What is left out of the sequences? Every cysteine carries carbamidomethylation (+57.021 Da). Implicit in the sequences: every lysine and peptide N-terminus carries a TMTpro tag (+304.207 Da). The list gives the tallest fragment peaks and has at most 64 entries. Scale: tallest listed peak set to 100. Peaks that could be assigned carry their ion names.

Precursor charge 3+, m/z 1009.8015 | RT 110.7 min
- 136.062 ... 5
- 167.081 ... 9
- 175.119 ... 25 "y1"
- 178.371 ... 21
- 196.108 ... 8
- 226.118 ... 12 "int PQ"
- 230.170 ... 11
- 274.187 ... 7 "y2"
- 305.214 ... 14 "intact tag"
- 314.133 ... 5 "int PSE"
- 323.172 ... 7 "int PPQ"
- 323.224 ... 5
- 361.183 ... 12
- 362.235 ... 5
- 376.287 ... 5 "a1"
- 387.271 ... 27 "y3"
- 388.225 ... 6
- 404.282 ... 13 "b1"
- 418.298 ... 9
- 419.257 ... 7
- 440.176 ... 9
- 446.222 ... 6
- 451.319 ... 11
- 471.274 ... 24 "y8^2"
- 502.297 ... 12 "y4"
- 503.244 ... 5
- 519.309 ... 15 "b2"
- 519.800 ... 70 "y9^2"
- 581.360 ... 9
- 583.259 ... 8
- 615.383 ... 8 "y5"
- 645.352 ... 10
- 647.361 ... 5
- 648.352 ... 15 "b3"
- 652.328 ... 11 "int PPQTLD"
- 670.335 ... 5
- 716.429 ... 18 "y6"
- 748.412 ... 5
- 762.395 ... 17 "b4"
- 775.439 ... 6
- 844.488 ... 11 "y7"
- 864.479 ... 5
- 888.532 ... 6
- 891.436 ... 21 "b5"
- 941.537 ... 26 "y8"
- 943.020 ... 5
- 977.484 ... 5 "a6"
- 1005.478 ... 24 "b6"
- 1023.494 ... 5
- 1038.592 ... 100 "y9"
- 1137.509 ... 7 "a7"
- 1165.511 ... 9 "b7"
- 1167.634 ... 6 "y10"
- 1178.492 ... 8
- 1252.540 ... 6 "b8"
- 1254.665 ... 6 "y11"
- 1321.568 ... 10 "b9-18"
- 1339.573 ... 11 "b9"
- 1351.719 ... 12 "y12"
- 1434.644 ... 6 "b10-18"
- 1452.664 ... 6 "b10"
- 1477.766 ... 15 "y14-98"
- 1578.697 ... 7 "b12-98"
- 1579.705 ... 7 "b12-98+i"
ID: VDENENCSSLGS(ph)PSEPPQTLDLVR
Assignment confidence: almost certain
Modified residues: phosphorylation on S12; Molecular formula: C116[13C]7H201N32[15N]2O50PS; Precursor mass error: -1.3 ppm; Matched intensity: 74%; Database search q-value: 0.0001; Precursor neutral mass: 3026.383 Da

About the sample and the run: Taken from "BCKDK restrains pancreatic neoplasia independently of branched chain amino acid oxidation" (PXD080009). Source organism: Mus musculus. Conditions of this sample: material: pancreas tissue; extract: phosphopeptide enrichment (Fe-NTA). Proteins were proteolysed with trypsin. Measured on Orbitrap Fusion Lumos (HCD).